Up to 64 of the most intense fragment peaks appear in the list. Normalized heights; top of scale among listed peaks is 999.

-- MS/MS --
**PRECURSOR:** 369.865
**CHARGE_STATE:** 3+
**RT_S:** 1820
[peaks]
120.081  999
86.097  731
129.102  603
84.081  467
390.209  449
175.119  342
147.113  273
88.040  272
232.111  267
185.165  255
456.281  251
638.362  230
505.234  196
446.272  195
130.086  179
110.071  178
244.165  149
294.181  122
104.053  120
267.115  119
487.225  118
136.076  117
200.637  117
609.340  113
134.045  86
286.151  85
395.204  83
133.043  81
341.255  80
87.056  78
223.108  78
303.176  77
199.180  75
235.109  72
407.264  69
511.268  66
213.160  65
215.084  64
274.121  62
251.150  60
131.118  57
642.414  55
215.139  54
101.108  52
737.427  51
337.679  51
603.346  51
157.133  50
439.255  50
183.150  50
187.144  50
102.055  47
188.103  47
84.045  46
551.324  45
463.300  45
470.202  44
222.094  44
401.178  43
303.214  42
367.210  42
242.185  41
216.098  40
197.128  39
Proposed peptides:
* KLVDFDSQR | confident
Formula: C48H78N14O16
Monoisotopic mass: 1106.5720 Da
Intensity explained: 47%
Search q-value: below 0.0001
Neutral mass: 1106.573 Da
Stretches of unproven order: K1-L2
Interpreted peaks:
* 175.119 = y1
* 303.176 = y2
* 390.209 = y3
* 505.234 = y4
* 242.185 = b2
* 341.255 = b3
* 456.281 = b4
* 603.346 = b5
* 286.151 = y2-NH3
* 487.225 = y4-H2O
* 439.255 = b4-NH3
* 101.108 = a1
* 84.045 = imm(Q-NH3)
* 84.081 = imm(K-NH3)
* 86.097 = imm(L/I)
* 88.040 = imm(D)
* 120.081 = imm(F)

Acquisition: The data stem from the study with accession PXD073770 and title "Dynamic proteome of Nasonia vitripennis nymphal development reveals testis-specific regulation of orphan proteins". organism=Nasonia vitripennis. Proteomic profiling of heads, legs and testes of Nasonia vitripennis males across four successive pupal stages (white, red-eyed white, bicolor, black nymph), with a focus on testis differentiation. Each tissue and stage was sampled as three independent pools of 64 wasps. The protein sample was treated with trypsin for digestion. Spectra from Q Exactive HF.